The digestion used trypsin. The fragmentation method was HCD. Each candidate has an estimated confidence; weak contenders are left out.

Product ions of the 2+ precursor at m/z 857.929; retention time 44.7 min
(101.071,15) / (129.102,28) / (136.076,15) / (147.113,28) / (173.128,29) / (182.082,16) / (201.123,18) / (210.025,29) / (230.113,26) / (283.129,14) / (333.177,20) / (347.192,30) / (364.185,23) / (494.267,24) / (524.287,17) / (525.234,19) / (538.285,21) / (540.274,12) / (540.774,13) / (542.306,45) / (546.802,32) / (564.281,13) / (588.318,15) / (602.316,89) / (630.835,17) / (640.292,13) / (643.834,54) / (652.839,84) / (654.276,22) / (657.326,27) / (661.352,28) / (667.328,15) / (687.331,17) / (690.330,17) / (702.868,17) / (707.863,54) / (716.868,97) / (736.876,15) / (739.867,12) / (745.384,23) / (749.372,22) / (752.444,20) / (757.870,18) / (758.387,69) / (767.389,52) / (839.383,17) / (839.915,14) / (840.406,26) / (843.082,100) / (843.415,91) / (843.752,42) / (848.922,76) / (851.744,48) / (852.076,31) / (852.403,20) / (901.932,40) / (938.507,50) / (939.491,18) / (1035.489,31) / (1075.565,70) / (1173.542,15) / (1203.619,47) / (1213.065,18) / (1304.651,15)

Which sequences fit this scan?
SIGQRPLGEHQTQTY (99%)

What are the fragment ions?
imm(Q) (101.071), imm(Y) (136.076), a2 (173.128), y1 (182.082), b2 (201.123), QT internal (230.113), y2 (283.129), b10++ (538.285), b5 (542.306), b11++ (602.316), y5 (640.292), b12-H2O++ (643.834), b12++ (652.839), b13-H2O++ (707.863), b13++ (716.868), b7 (752.444), y13++ (757.870), b14-H2O++ (758.387), b14++ (767.389), p-H2O++ (848.922), b9 (938.507), b10 (1075.565), y10 (1173.542), b11 (1203.619)